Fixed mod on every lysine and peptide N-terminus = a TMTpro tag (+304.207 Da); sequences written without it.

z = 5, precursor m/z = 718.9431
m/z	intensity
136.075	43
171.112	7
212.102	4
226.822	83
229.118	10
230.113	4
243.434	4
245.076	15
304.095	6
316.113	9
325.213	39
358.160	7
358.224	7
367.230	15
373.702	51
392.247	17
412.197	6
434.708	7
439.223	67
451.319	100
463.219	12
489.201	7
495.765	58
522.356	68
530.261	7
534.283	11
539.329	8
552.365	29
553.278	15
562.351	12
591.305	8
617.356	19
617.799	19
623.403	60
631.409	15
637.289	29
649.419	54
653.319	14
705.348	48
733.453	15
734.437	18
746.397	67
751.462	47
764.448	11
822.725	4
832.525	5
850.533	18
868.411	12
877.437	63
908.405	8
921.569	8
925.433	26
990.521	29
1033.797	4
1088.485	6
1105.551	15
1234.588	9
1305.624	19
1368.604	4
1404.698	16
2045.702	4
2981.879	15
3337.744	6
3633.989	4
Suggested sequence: GGDGNYGYNAATEEYGNMIDM[Oxidation]GILDPTK - 55%; GGDGNYGYNAATEEYGNM[Oxidation]IDMGILDPTK - 35%
Localization is not certain.
Matched peaks for the first candidate: 136.075 imm Y, 325.213 y3++, 451.319 y1+, 534.283 b3+, 552.365 y2+, 591.305 b4+, 631.409 y3-H2O+, 649.419 y3+, 705.348 b5+, 764.448 y4+, 868.411 b6+, 908.405 b7-NH3+, 925.433 b7+, 1088.485 b8+
Further peaks fit a co-eluting peptide: SPQEMIDEAVQTAK (3+), giving 522.356 y2+, 617.356 b3+, 623.403 y3+, 746.397 b4+, 751.462 y4+, 850.533 y5+, 877.437 b5+, 921.569 y6+, 990.521 b6+, 1105.551 b7+, 1234.588 b8+, 1305.624 b9+, 1404.698 b10+

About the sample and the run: Protein digestion was performed with trypsin. Acquired on Orbitrap Fusion Lumos.